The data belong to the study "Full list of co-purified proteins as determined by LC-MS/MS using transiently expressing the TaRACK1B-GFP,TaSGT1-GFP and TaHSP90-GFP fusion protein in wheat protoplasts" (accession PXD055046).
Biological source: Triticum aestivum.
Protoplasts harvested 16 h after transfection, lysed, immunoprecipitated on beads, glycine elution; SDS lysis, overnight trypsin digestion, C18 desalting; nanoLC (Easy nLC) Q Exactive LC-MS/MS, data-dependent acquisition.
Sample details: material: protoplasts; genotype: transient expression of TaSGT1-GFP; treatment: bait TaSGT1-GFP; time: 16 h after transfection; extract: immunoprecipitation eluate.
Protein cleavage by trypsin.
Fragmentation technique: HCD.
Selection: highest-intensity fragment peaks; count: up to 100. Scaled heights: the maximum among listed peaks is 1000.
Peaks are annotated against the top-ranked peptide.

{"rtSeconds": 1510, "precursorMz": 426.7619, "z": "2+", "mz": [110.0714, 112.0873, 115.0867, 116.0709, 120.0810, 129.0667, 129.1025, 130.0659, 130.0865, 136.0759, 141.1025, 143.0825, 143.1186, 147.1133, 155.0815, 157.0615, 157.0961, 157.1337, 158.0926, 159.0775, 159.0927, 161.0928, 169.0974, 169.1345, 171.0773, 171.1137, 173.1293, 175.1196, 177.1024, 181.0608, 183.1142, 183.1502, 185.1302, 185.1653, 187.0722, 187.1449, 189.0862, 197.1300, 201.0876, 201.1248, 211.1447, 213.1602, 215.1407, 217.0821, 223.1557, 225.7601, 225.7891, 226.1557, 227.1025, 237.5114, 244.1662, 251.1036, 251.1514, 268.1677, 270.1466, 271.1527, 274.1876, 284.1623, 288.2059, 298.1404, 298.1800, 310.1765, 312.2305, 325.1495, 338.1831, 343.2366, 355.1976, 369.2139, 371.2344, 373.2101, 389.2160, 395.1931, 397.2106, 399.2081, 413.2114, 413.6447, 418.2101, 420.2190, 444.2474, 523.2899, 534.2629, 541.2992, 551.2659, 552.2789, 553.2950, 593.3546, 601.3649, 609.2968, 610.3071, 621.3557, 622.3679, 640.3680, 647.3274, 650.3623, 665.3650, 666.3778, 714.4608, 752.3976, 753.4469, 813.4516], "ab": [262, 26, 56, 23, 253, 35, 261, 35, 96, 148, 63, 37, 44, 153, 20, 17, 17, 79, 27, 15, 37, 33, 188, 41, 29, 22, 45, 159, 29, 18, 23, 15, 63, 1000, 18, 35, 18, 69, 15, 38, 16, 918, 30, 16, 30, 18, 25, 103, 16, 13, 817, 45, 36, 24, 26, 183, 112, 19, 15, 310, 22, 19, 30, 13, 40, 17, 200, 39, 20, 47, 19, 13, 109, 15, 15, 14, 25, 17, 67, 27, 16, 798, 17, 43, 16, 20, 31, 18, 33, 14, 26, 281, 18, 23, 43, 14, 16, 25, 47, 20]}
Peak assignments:
129.1025 → y1-H2O
130.0865 → y1-NH3
141.1025 → int(PA-CO)
147.1133 → y1
169.0974 → int(PA)
169.1345 → int(VP-CO)
185.1653 → a2
197.1300 → int(VP)
201.0876 → int(AE)
213.1602 → b2
226.1557 → y2-H2O
227.1025 → int(EP)
244.1662 → y2
268.1677 → int(VPA)
271.1527 → y5²⁺
298.1404 → int(PAE)
312.2305 → b3
355.1976 → y3-H2O
373.2101 → y3
395.1931 → int(PAEP)
397.2106 → int(VPAE)
444.2474 → y4
523.2899 → y5-H2O
541.2992 → y5
640.3680 → y6
753.4469 → y7
Candidates:
1) VLVPAEPK - confident
Modified residues: none
Molecular formula: C40H69N9O11
Theoretical neutral mass: 851.5117 Da
Error: -2.8 ppm
Bond coverage: 7 of 7
Measured neutral mass: 851.509 Da
Residues the ladder does not order: none